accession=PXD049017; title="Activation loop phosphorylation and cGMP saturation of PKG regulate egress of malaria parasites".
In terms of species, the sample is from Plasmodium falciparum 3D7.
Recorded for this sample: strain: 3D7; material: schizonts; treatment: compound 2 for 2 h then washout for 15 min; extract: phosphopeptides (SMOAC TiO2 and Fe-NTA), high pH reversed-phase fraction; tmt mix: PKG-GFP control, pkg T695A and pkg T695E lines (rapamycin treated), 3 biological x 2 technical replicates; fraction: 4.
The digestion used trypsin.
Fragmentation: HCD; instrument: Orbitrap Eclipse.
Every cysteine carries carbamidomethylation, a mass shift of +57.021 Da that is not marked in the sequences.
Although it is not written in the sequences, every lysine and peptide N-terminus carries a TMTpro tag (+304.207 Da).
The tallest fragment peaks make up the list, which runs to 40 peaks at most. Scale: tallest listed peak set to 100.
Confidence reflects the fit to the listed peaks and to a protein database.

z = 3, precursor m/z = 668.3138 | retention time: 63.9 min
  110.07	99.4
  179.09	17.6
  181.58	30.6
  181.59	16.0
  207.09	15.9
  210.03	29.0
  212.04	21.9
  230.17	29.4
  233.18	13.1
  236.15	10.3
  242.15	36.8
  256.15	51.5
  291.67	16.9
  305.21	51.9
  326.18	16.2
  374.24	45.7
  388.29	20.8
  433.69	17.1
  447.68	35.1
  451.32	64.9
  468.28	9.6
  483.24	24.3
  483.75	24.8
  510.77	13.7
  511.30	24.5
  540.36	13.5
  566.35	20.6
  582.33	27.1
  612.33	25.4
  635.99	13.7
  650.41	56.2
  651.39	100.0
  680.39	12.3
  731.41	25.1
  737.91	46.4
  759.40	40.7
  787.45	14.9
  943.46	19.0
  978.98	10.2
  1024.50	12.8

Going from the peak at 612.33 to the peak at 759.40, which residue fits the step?
The gap comes to 147.07. The residue that fits is phenylalanine (F), residue mass 147.07.

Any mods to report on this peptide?
Modified: yes (phosphorylation on S6).

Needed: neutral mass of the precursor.
2001.920 Da [(m/z − 1.00728) × 3].

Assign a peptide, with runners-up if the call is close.
YSGFHS[Phospho]MENDK
How sure: 99%

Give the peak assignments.
110.07 = Imm-H, 305.21 = tag ion, 451.32 = y1, 468.28 = b1, 483.24 = b6-H3PO4++, 483.75 = b6-H3PO4++ isotope, 566.35 = y2, 612.33 = b3, 680.39 = y3, 731.41 = a4, 759.40 = b4

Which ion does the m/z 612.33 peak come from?
m/z 612.33 is b3: the first 3 residues (YSG), charge 1+.